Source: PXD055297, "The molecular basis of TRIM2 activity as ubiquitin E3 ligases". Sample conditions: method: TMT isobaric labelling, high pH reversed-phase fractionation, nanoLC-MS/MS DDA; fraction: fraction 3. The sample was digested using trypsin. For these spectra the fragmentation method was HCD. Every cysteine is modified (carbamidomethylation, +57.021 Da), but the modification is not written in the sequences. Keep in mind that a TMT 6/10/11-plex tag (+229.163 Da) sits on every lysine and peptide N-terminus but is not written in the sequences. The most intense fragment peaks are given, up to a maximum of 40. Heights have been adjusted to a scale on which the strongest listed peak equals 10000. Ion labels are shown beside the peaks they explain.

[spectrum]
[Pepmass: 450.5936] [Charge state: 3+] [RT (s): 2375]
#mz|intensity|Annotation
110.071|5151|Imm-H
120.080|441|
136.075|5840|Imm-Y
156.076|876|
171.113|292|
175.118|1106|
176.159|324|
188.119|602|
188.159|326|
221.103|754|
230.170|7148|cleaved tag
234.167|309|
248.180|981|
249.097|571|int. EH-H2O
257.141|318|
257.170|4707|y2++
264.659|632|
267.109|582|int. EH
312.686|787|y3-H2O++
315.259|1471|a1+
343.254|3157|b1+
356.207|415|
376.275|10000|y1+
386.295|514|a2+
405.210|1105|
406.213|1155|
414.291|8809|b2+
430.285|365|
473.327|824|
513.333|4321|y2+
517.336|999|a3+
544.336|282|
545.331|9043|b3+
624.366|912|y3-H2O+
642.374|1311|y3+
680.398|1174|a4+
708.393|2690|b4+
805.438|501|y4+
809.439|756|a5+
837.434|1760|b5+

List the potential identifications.
IAMYEHK
ID confidence: secure, 99%

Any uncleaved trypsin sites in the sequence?
No missed cleavages.